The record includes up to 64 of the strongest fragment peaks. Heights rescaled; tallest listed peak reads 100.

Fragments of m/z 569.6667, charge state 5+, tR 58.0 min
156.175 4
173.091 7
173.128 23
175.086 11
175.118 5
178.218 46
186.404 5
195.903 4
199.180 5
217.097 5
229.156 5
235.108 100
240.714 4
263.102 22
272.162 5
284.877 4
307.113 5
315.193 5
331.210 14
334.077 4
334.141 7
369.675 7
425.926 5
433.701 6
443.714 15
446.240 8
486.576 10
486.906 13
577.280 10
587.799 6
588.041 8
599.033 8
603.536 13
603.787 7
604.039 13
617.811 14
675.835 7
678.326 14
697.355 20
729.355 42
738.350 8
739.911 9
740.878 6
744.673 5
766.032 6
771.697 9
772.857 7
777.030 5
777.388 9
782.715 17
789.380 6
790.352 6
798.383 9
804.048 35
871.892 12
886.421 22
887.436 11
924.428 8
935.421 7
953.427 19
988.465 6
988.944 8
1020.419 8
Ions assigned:
173.091  internal AT
175.118  y_1
235.108  a_2
263.102  b_2
331.210  y_3
334.141  b_3
446.240  y_4
486.576  y_12(3+)
486.906  y_12(3+)+i
577.280  y_5
678.326  y_6
697.355  y_12-CH4SO(2+)
729.355  y_12(2+)
771.697  y_20(3+)
772.857  y_13(2+)
777.388  y_7
804.048  y_21(3+)
924.428  y_8
988.465  y_17(2+)
Best hit: DFATPSLHTSDQSPGK[+114.0429]HM[+15.9949]VTMDGVR - confident
Elemental formula: C118H186N36O42S2; Matched intensity: 46%; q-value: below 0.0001; Observed mass: 2843.297 Da

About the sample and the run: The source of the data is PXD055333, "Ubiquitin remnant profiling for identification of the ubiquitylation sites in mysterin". The biological source of the sample is Homo sapiens. The sample: strain: HEK293T; material: cells; genotype: mysterin wild type overexpression; extract: K-ε-GG ubiquitin remnant peptide enrichment. The sample was digested using trypsin. Mass spectrometer Orbitrap Fusion Lumos, fragmentation HCD.